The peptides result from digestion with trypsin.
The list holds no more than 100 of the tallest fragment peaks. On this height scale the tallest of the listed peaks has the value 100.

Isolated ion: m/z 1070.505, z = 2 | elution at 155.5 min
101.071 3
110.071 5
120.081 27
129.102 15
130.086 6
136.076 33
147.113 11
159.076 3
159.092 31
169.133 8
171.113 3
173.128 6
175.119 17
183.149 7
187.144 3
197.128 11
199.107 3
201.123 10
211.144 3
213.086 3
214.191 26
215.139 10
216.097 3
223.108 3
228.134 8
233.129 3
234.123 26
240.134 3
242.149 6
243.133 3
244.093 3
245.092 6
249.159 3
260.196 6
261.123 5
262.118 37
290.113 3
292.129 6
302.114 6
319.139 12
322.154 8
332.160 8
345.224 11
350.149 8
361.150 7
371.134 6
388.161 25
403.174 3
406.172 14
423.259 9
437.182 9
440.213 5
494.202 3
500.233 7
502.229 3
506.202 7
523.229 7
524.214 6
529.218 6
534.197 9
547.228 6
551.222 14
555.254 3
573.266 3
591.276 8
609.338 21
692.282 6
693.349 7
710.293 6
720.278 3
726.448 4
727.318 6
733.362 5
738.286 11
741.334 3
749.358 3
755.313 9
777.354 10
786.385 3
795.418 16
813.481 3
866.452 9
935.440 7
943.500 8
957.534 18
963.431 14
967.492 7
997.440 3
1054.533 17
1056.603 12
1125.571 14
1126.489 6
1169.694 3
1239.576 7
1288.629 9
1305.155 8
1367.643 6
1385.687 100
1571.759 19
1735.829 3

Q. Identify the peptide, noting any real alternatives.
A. NFGSYWPYASTAWWYIK
Probability correct: 99%

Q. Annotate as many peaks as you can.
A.
- imm(F), 120.08
- y1-18, 129.10
- y1-17, 130.09
- imm(Y), 136.08
- y1, 147.11
- int. AS, 159.08
- imm(W), 159.09
- int. PY-28, 233.13
- a2, 234.12
- b2-17, 245.09
- y2, 260.20
- int. PY, 261.12
- b2, 262.12
- int. FGS, 292.13
- b3-17, 302.11
- b3, 319.14
- int. YW-28, 322.15
- int. PYA, 332.16
- int. YW, 350.15
- b4-18, 388.16
- b4, 406.17
- y3, 423.26
- int. SYW, 437.18
- int. GSYW, 494.20
- b5-18, 551.22
- int. PYASTA, 591.28
- y4, 609.34
- y11(2+), 693.35
- a6, 727.32
- b6-17, 738.29
- b6, 755.31
- y12(2+), 786.39
- y5, 795.42
- y6, 866.45
- y8, 1054.53
- y9, 1125.57
- y10, 1288.63
- y11, 1385.69
- y12, 1571.76

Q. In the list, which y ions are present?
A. y1, y2, y3, y4, y5, y6, y8, y9, y10, y11 and y12.